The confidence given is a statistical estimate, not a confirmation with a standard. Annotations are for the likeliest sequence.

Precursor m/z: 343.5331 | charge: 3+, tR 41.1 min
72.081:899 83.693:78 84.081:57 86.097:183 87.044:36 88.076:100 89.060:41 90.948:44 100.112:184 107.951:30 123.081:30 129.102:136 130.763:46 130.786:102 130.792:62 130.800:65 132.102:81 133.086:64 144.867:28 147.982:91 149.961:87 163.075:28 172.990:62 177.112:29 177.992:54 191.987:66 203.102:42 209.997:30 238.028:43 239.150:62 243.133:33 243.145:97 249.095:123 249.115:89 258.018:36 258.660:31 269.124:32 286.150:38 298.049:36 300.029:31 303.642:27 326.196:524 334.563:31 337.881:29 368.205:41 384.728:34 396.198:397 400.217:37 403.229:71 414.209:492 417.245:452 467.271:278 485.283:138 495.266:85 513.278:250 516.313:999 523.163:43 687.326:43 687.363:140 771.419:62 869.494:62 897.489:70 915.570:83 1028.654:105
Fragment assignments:
ion	m/z
y1	132.102
y3	417.245
y4	516.313
y4(2+)	258.660
b2	286.150
b4	414.209
b5	513.278
b7(2+)	384.728
b8	897.489
y2-H2O	243.133
y3-NH3	400.217
b2-NH3	269.124
b4-H2O	396.198
b5-H2O	495.266
a5	485.283
a8	869.494
Imm-V	72.081
Imm-L/I	86.097
Top candidate: ERAGVVREL - 99%
Molecular formula: C43H77N15O14; Mass error: +0.0 ppm; Explained intensity: 55%; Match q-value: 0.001; Species: Homo sapiens; Observed mass: 1027.577 Da; Order taken from the database: E1-R2, A3-G4

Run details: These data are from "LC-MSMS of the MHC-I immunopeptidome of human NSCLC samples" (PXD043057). Origin (species): Homo sapiens. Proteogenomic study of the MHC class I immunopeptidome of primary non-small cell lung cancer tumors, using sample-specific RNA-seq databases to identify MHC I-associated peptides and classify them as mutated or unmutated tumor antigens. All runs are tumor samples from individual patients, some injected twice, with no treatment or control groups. Sample details: material: lung tumor tissue; clinical group: non-small cell lung carcinoma; extract: MHC class I immunoprecipitation (W6/32), eluted peptides. No protease digestion was performed before the peptides were measured. Spectrometer: orbitrap.